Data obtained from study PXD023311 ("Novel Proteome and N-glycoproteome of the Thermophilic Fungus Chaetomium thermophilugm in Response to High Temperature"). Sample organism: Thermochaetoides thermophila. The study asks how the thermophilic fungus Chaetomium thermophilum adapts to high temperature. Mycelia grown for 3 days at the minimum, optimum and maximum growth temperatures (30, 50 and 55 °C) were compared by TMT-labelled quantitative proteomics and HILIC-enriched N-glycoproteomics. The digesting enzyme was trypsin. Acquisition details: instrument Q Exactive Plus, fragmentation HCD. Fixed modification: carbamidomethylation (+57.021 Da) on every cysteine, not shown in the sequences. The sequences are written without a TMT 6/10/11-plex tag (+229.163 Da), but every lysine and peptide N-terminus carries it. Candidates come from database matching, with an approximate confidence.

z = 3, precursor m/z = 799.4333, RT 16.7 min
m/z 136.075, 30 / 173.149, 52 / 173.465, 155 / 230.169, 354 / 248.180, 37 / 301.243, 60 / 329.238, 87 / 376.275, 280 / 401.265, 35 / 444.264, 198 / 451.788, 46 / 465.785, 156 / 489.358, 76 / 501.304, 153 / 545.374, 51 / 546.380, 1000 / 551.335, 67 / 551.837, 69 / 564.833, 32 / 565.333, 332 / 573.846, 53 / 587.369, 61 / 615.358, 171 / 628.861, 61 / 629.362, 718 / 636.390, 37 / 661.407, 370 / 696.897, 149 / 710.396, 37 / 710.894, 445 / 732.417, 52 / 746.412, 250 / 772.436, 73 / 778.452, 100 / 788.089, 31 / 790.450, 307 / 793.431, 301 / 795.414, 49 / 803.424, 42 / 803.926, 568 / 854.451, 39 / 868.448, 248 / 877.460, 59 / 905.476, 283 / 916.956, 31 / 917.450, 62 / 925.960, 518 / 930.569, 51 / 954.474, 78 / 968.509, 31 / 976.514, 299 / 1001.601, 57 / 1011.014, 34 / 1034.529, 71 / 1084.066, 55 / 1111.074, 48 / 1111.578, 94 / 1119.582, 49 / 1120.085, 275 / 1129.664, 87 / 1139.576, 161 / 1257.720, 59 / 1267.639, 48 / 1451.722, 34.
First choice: VDKEAQQYADEN[+0.9840]GIK
Posterior probability: 0.99
PTMs: deamidation on N12 | Matched intensity: 80% | Bond coverage: 14 of 14 | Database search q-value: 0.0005 | Protein's organism: Chaetomium thermophilum | Neutral mass: 2395.278 Da
What each peak is:
| m/z | ion |
|---|---|
| 136.075 | imm. Y |
| 230.169 | intact tag |
| 301.243 | a1 |
| 329.238 | b1 |
| 376.275 | y1 |
| 401.265 | b3++ |
| 444.264 | b2 |
| 465.785 | b4++ |
| 489.358 | y2 |
| 501.304 | b5++ |
| 546.380 | y3 |
| 565.333 | b6++ |
| 629.362 | b7++ |
| 661.407 | y4 |
| 710.894 | b8++ |
| 746.412 | b9++ |
| 772.436 | y5-H2O |
| 790.450 | y5 |
| 793.431 | precursor-H2O+++ |
| 795.414 | b10-NH3++ |
| 803.926 | b10++ |
| 868.448 | b11++ |
| 905.476 | y6 |
| 916.956 | b12-H2O++ |
| 917.450 | b12-NH3++ |
| 925.960 | b12++ |
| 930.569 | b4 |
| 954.474 | b13++ |
| 968.509 | y13-NH3++ |
| 976.514 | y7 |
| 1001.601 | b5 |
| 1011.014 | b14++ |
| 1034.529 | y14++ |
| 1129.664 | b6 |
| 1139.576 | y8 |
| 1257.720 | b7 |
| 1267.639 | y9 |